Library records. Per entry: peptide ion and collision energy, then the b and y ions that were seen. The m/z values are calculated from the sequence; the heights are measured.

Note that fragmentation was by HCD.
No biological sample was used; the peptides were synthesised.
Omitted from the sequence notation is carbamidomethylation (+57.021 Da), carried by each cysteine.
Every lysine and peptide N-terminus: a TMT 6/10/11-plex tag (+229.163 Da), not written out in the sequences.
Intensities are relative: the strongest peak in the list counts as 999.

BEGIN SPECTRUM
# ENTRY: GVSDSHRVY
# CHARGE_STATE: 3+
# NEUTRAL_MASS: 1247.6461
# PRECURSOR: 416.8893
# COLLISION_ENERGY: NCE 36
[182.081, 170] y1+
[287.192, 509] b1+
[287.658, 330] y4++
[331.174, 140] y5++
[386.260, 649] b2+
[406.709, 60] b6++
[437.251, 420] y3+
[473.292, 330] b3+
[484.759, 130] b7++
[574.310, 400] y4+
[588.319, 999] b4+
[661.342, 280] y5+
[675.351, 180] b5+
[776.369, 70] y6+
[863.401, 80] y7+
END SPECTRUM

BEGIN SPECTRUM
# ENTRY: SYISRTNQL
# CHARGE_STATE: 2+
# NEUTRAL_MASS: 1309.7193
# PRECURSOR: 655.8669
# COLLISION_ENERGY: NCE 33
[132.102, 20] y1+
[260.160, 180] y2+
[317.202, 659] b1+
[374.203, 80] y3+
[418.745, 470] b5++
[469.269, 190] b6++
[475.251, 50] y4+
[480.266, 480] b2+
[526.290, 480] b7++
[590.320, 999] b8++
[593.350, 849] b3+
[631.352, 110] y5+
[680.382, 360] b4+
[718.384, 330] y6+
[831.468, 250] y7+
[836.483, 50] b5+
[994.532, 380] y8+
[1051.573, 40] b7+
END SPECTRUM

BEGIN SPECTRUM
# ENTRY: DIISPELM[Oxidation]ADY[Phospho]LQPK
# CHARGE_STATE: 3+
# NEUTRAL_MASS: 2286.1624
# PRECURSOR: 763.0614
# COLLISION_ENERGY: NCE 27
[237.168, 20] y2++
[376.276, 170] y1+
[458.281, 20] b2+
[473.328, 999] y2+
[571.365, 160] b3+
[572.286, 20] y7++
[601.387, 170] y3+
[645.804, 30] y8++
[658.397, 230] b4+
[702.346, 20] y9++
[714.471, 100] y4+
[815.393, 20] y11++
[884.493, 130] b6+
[957.501, 40] y5+
[997.577, 130] b7+
[1072.528, 50] y6+
[1143.565, 30] y7+
[1144.612, 160] b8+
[1215.649, 60] b9+
[1686.790, 10] b12+
END SPECTRUM

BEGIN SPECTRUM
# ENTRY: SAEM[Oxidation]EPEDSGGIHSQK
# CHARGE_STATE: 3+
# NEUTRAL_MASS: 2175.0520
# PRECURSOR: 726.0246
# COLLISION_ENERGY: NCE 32
[317.202, 55] b1+
[364.716, 943] y4++
[376.276, 278] y1+
[388.239, 111] b2+
[421.258, 111] y5++
[449.769, 166] y6++
[478.280, 111] y7++
[504.334, 333] y2+
[517.282, 166] b3+
[521.796, 666] y8++
[579.309, 166] y9++
[591.366, 999] y3+
[664.317, 111] b4+
[692.357, 333] y11++
[728.425, 611] y4+
[793.360, 611] b5+
[836.870, 55] b14++
[955.552, 111] y7+
[1019.455, 111] b7+
[1042.584, 55] y8+
[1134.482, 222] b8+
[1157.611, 55] y9+
[1335.557, 278] b11+
[1383.707, 55] y11+
[1448.641, 222] b12+
END SPECTRUM

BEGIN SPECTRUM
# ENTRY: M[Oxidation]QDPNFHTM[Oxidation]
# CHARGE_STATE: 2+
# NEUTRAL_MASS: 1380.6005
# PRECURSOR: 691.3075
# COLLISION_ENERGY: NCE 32
[166.053, 80] y1+
[267.101, 280] y2+
[377.206, 50] b1+
[404.160, 330] y3+
[505.264, 30] b2+
[551.228, 100] y4+
[558.261, 380] b7++
[608.785, 320] b8++
[620.291, 999] b3+
[717.344, 30] b4+
[762.324, 569] y6+
[831.387, 460] b5+
[877.351, 20] y7+
[978.455, 909] b6+
[1005.409, 20] y8+
[1115.514, 90] b7+
END SPECTRUM

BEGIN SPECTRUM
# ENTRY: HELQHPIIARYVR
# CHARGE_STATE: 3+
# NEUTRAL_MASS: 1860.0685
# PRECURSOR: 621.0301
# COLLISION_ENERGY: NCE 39
[175.119, 999] y1+
[184.118, 40] b1++
[248.639, 80] b2++
[274.187, 50] y2+
[305.182, 70] b3++
[332.698, 20] y5++
[367.229, 450] b1+
[369.211, 160] b4++
[389.240, 50] y6++
[437.251, 120] y3+
[437.740, 260] b5++
[494.309, 589] y8++
[496.272, 829] b2+
[542.809, 100] b7++
[562.838, 150] y9++
[593.352, 30] y4+
[599.351, 50] b8++
[609.356, 729] b3+
[626.867, 70] y10++
[634.869, 20] b9++
[664.389, 70] y5+
[683.409, 170] y11++
[712.920, 70] b10++
[737.414, 929] b4+
[747.931, 150] y12++
[777.473, 70] y6+
[794.451, 40] b11++
[843.986, 120] b12++
[874.473, 180] b5+
[890.557, 60] y7+
[987.610, 290] y8+
[1124.669, 40] y9+
END SPECTRUM

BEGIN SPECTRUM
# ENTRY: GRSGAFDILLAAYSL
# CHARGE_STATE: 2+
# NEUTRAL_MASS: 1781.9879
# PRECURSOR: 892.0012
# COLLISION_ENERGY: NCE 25
[219.134, 50] y2+
[460.743, 100] b7++
[573.827, 150] b9++
[630.369, 300] b10++
[665.888, 500] b11++
[701.406, 999] b12++
[782.938, 599] b13++
[826.454, 450] b14++
[863.524, 200] y8+
[920.479, 100] b7+
[1259.731, 50] b10+
[1401.805, 50] b12+
END SPECTRUM

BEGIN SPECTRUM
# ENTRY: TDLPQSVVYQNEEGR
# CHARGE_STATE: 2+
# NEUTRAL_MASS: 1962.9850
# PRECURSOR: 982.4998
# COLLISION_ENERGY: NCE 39
[175.119, 60] y1+
[232.140, 130] y2+
[331.218, 80] b1+
[361.183, 80] y3+
[446.245, 999] b2+
[490.226, 30] y4+
[559.329, 230] b3+
[604.269, 40] y5+
[656.382, 20] b4+
[732.327, 30] y6+
[784.440, 50] b5+
[871.472, 70] b6+
[895.390, 50] y7+
[970.541, 50] b7+
[994.459, 40] y8+
[1069.609, 40] b8+
[1093.527, 20] y9+
[1180.559, 40] y10+
[1308.618, 10] y11+
[1405.671, 110] y12+
[1518.755, 50] y13+
END SPECTRUM

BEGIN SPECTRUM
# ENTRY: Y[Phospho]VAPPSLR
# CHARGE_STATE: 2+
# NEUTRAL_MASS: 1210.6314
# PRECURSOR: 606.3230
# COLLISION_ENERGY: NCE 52
[175.119, 839] y1+
[288.203, 120] y2+
[375.235, 30] y3+
[472.288, 110] y4+
[473.200, 999] b1+
[569.341, 240] y5+
[572.268, 699] b2+
[640.378, 60] y6+
[643.305, 699] b3+
END SPECTRUM

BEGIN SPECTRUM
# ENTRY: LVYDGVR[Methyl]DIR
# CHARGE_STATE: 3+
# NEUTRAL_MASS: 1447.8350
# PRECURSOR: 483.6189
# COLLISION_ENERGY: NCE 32
[175.119, 90] y1+
[288.203, 909] y2+
[343.254, 70] b1+
[365.222, 450] y6++
[403.230, 40] y3+
[442.323, 90] b2+
[523.813, 30] b7++
[581.327, 999] b8++
[605.386, 40] b3+
[637.869, 40] b9++
[720.413, 260] b4+
[777.434, 60] b5+
[876.503, 20] b6+
[1007.527, 20] y8+
END SPECTRUM

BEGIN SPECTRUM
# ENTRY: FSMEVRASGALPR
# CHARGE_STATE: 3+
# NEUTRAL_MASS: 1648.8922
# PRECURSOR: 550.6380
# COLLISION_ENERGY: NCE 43
[175.119, 771] y1+
[272.172, 455] y2+
[377.239, 379] b1+
[385.256, 101] y3+
[414.246, 89] y8++
[456.293, 89] y4+
[463.780, 999] y9++
[464.271, 986] b2+
[490.265, 126] b6++
[513.314, 316] y5+
[525.784, 13] b7++
[528.301, 25] y10++
[593.822, 38] y11++
[595.311, 544] b3+
[597.811, 291] b9++
[600.346, 493] y6+
[633.329, 455] b10++
[637.338, 139] y12++
[671.383, 632] y7+
[689.871, 101] b11++
[724.354, 784] b4+
[738.398, 89] b12++
[823.422, 126] b5+
[1194.614, 89] b9+
[1265.651, 25] b10+
END SPECTRUM

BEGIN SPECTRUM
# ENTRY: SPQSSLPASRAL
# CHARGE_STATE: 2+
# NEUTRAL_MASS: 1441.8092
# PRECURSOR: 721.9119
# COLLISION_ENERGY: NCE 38
[132.102, 20] y1+
[203.139, 50] y2+
[317.202, 999] b1+
[359.240, 30] y3+
[446.272, 40] y4+
[517.309, 20] y5+
[542.314, 70] b3+
[563.814, 50] y11++
[614.362, 240] y6+
[620.846, 210] b10++
[629.346, 60] b4+
[656.365, 50] b11++
[716.378, 200] b5+
[727.446, 50] y7+
[814.478, 50] y8+
[829.462, 220] b6+
[901.510, 90] y9+
[997.552, 30] b8+
[1029.569, 30] y10+
[1084.584, 20] b9+
[1126.621, 370] y11+
END SPECTRUM

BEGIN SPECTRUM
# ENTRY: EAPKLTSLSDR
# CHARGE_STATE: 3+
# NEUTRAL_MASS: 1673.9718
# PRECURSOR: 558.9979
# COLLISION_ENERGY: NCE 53
[175.119, 999] y1+
[290.146, 60] y2+
[359.213, 669] b1+
[377.178, 70] y3+
[430.250, 410] b2+
[442.784, 310] b4++
[490.262, 40] y4+
[499.326, 70] b5++
[527.303, 30] b3+
[549.850, 40] b6++
[577.294, 60] y5+
[593.366, 20] b7++
[623.372, 20] y9++
[678.342, 70] y6+
[791.426, 40] y7+
END SPECTRUM